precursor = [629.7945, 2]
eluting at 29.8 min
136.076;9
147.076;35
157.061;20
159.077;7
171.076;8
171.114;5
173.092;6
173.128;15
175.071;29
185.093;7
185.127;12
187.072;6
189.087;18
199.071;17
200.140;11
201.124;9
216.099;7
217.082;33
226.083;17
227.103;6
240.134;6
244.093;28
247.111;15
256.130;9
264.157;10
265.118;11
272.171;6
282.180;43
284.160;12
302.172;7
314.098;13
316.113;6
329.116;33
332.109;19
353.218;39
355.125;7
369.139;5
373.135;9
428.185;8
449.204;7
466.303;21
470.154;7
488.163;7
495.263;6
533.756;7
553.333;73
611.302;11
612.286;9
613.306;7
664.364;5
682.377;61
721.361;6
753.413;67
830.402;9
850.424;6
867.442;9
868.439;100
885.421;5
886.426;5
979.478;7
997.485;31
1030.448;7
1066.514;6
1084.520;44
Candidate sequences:
1. SSSEDAESLAPR(+10) [0.99]
Mods: a heavy SILAC label on R12 | Molecular formula: C43[13C]6H81N11[15N]4O23 | Mass error: +2.5 ppm | Explained intensity: 73% | Organism: Homo sapiens | Stretches of unproven order: none
Assignments:
136.076;9 [unassigned]
147.076;35 [a2]
157.061;20 [b2-H2O]
159.077;7 [int. DA-CO]
171.076;8 [unassigned]
171.114;5 [unassigned]
173.092;6 [unassigned]
173.128;15 [int. SL-CO]
175.071;29 [b2]
185.093;7 [unassigned]
185.127;12 [y1]
187.072;6 [int. DA]
189.087;18 [int. SE-CO]
199.071;17 [int. SE-H2O]
200.140;11 [unassigned]
201.124;9 [int. SL]
216.099;7 [unassigned]
217.082;33 [int. SE]
226.083;17 [unassigned]
227.103;6 [unassigned]
240.134;6 [unassigned]
244.093;28 [b3-H2O]
247.111;15 [unassigned]
256.130;9 [unassigned]
264.157;10 [unassigned]
265.118;11 [unassigned]
272.171;6 [unassigned]
282.180;43 [y2]
284.160;12 [unassigned]
302.172;7 [unassigned]
314.098;13 [int. SED-H2O]
316.113;6 [int. EDA]
329.116;33 [unassigned]
332.109;19 [int. SED]
353.218;39 [y3]
355.125;7 [unassigned]
369.139;5 [unassigned]
373.135;9 [b4-H2O]
428.185;8 [unassigned]
449.204;7 [unassigned]
466.303;21 [y4]
470.154;7 [unassigned]
488.163;7 [b5-H2O]
495.263;6 [unassigned]
533.756;7 [y10-H2O^2+]
553.333;73 [y5]
611.302;11 [unassigned]
612.286;9 [unassigned]
613.306;7 [unassigned]
664.364;5 [y6-H2O]
682.377;61 [y6]
721.361;6 [unassigned]
753.413;67 [y7]
830.402;9 [unassigned]
850.424;6 [y8-H2O]
867.442;9 [unassigned]
868.439;100 [y8]
885.421;5 [unassigned]
886.426;5 [unassigned]
979.478;7 [y9-H2O]
997.485;31 [y9]
1030.448;7 [unassigned]
1066.514;6 [y10-H2O]
1084.520;44 [y10]

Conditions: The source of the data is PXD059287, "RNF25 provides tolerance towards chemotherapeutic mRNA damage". The sample material stems from Homo sapiens. The sample: strain: HAP1; material: cells; dose: 5 µM; time: 4 hours; extract: diGly (ubiquitin remnant) peptide enrichment. Enzyme used for proteolysis: trypsin. The measurements used Q Exactive Plus as the mass spectrometer and HCD for fragmentation.